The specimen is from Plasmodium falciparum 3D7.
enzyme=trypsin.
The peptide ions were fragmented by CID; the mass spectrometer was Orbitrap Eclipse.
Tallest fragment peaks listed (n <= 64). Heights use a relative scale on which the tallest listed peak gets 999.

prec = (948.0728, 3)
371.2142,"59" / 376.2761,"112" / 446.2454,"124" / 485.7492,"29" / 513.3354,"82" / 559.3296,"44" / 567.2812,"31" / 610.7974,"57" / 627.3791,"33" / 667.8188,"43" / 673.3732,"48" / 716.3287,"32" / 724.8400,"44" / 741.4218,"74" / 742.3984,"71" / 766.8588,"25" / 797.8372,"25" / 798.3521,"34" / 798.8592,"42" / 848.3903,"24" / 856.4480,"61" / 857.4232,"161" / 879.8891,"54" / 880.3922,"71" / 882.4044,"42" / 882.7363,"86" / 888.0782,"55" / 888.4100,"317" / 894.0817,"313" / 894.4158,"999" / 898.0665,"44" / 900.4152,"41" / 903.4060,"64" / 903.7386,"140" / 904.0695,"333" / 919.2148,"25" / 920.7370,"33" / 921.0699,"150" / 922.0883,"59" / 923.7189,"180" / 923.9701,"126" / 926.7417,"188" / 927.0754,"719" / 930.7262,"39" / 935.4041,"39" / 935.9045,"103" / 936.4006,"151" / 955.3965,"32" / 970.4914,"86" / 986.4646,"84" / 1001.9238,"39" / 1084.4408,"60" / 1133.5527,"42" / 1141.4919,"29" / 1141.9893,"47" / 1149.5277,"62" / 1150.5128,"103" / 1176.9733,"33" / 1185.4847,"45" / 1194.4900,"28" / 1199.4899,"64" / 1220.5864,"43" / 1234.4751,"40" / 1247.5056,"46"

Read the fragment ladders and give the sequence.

Precursor record: m/z 948.0728 | charge 3+ | neutral mass 2841.197 Da.

Reading the y ions from the C-terminus, with water plus a proton (19.018) as the start:
y1 376.2761: +357.2583 = K(+229.16)
y2 513.3354: +137.0593 = H
y3 627.3791: +114.0437 = N
y4 741.4218: +114.0427 = N
y5 856.4480: +115.0262 = D
y6 970.4914: +114.0434 = N
y7 1133.5527: +163.0613 = Y
y8 1220.5864: +87.0337 = S
From the final y ion to the whole peptide (MH+): 1621.62 = residues not identified by this step

For the b series, read from the N-terminus and start from a proton (1.007):
b2 446.2454: +445.2381 = maybe D + T, or E + S, after taking off the terminal +229.16; order not shown
b3 559.3296: +113.0842 = L/I
b4 673.3732: +114.0436 = N
b(n) 955.3965: +282.0233 = residues not identified by this step
b(n) 1084.4408: +129.0443 = E
b(n) 1247.5056: +163.0648 = Y

b 1247.5056 plus y 1220.5864 differs from the neutral mass plus two protons by 375.12 = residues not identified by this step

From these steps alone: {445.2381}LN{282.0233}EY{375.12}SYNDNNHK(tmt). Leu and Ile weigh the same, so both are written L.

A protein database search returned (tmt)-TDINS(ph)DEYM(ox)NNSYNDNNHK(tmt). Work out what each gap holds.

445.2381 Da is (tmt)-TD, whose residues add up to 445.238.
282.0233 Da is S(ph)D, whose residues add up to 282.025.
375.12 Da is M(ox)NN, whose residues add up to 375.121.
The whole peptide comes to 2841.195 Da, against 2841.197 measured.

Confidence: 0.99
Assignments:
371.2142 y4 2+
376.2761 y1
446.2454 b2
485.7492 y6 2+
513.3354 y2
559.3296 b3
567.2812 y7 2+
610.7974 y8 2+
627.3791 y3
667.8188 y9 2+
673.3732 b4
716.3287 y10-NH3 2+
724.8400 y10 2+
741.4218 y4
742.3984 b5-H3PO4
798.3521 y11 2+
798.8592 y11 2+ isotope
856.4480 y5
857.4232 b6-H3PO4
879.8891 y12 2+
880.3922 y12 2+ isotope
926.7417 p-CH4SO 3+
935.4041 y13-H2O 2+
935.9045 y13-NH3 2+
936.4006 y13-NH3 2+ isotope
955.3965 b6
970.4914 y6
986.4646 b7-H3PO4
1001.9238 y14 2+
1084.4408 b7
1133.5527 y7
1149.5277 b8-H3PO4
1220.5864 y8
1247.5056 b8